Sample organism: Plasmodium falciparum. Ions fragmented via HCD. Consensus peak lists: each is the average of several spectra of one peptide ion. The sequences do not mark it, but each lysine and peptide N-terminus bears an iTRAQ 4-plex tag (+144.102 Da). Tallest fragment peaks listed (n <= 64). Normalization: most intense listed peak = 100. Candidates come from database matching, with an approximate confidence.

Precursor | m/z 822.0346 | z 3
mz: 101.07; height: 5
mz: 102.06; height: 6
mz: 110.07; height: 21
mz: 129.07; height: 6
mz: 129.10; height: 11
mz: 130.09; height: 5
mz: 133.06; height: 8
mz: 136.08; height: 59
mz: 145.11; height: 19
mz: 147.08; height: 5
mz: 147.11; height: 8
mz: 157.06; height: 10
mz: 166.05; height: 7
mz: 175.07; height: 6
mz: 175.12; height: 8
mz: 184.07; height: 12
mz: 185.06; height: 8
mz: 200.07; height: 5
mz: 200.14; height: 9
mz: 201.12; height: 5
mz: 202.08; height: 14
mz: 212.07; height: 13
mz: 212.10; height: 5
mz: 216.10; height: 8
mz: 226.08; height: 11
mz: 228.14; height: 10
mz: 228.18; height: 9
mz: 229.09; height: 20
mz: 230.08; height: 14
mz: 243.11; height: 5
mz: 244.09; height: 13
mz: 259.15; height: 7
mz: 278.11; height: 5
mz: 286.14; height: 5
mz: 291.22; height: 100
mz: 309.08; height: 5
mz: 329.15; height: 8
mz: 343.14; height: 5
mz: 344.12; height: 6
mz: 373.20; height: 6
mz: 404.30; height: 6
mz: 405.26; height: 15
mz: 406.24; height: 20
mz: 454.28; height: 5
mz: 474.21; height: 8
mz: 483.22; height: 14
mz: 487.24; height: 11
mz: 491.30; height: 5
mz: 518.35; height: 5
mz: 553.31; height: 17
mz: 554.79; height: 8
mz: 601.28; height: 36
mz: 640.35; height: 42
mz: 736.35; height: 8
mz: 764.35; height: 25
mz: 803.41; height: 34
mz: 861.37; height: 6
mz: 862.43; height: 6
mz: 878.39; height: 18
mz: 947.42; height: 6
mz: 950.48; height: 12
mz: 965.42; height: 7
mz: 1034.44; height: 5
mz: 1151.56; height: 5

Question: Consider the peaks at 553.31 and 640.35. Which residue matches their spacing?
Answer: The difference is 87.04, which corresponds to serine (S), residue mass 87.03.

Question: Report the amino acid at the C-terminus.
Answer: The residue is lysine (K).

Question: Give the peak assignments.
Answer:
- y1, 291.22
- y2, 406.24
- y3, 553.31
- y4, 640.35
- y5, 803.41
- y6, 950.48
- y8, 1151.56
- b1, 259.15
- b2, 373.20
- b3, 487.24
- b4, 601.28
- b5, 764.35
- b6, 878.39
- b7, 965.42
- b6-NH3, 861.37
- b7-H2O, 947.42
- b8-H2O, 1034.44
- a5, 736.35
- int SS-CO, 147.08
- int SS-H2O, 157.06
- int SS, 175.07
- int NS-H2O, 184.07
- int NS, 202.08
- int NN, 229.09
- int NY, 278.11
- int NNN, 343.14
- imm Y, 136.08
- tag ion, 145.11

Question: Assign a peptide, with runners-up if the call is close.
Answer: NNNNYNSSSSSSNFYSFDK
Probability: 99%

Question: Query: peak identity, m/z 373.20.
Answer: Ion b2 is the peak at m/z 373.20: the first 2 residues (NN), charge 1+.

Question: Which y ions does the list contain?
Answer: y1, y2, y3, y4, y5, y6 and y8.

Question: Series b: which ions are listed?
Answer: b1, b2, b3, b4, b5, b6 and b7.